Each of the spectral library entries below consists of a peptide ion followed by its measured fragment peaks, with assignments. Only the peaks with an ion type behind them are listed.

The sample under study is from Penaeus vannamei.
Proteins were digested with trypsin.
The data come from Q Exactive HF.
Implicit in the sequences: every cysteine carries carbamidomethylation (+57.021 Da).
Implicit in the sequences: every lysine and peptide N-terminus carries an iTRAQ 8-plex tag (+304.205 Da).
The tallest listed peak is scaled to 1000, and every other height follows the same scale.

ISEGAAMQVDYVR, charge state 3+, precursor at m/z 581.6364
981.483; 176 y8 / 910.447; 463 y7 / 833.462; 903 b6 / 779.405; 733 y6 / 762.421; 1000 b5 / 761.397; 142 y6-H2O / 734.430; 219 a5 / 691.388; 843 b4 / 651.346; 794 y5 / 634.371; 205 b3 /
552.277; 640 y4 / 505.327; 184 b2 / 487.316; 161 b2-H2O / 437.251; 769 y3 / 418.291; 914 b1 / 381.202; 138 y6-H2O 2+ / 274.187; 197 y2 / 274.101; 140 internal SEG / 175.119; 744 y1 / 136.076; 440 immonium Y /
104.053; 699 immonium M / 102.055; 200 immonium E / 101.071; 236 immonium Q
Certainty: very high, 99%

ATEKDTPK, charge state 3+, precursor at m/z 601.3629
764.437; 94 y4 / 663.394; 134 y6 2+ / 649.416; 379 y3 / 627.858; 284 b6 2+ / 618.851; 104 b6-H2O 2+ / 606.337; 196 b3 / 598.873; 157 y5 2+ / 595.359; 216 precursor-H2O 3+ / 577.334; 1000 b5 2+ / 548.369; 780 y2 /
520.325; 84 b4 2+ M+1 / 519.820; 78 b4 2+ / 477.295; 78 b2 / 451.316; 448 y1 / 376.246; 712 b1 / 305.209; 353 whole tag / 274.687; 121 y2 2+
Certainty: very high, 99%

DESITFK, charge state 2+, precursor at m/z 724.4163
1028.590; 120 y6 / 997.517; 105 b6 / 979.498; 97 b6-H2O / 899.539; 101 y5 / 850.440; 186 b5 / 832.434; 248 b5-H2O / 812.511; 75 y4 / 749.392; 283 b4 / 731.381; 137 b4-H2O / 721.396; 129 a4 /
715.904; 64 precursor-NH3 2+ / 699.431; 226 y3 / 636.313; 423 b3 / 618.300; 185 b3-H2O / 608.316; 75 a3 / 598.385; 170 y2 / 549.277; 333 b2 / 521.285; 114 a2 / 451.315; 429 y1 / 420.237; 1000 b1 /
305.210; 226 whole tag
Certainty: very high, 99%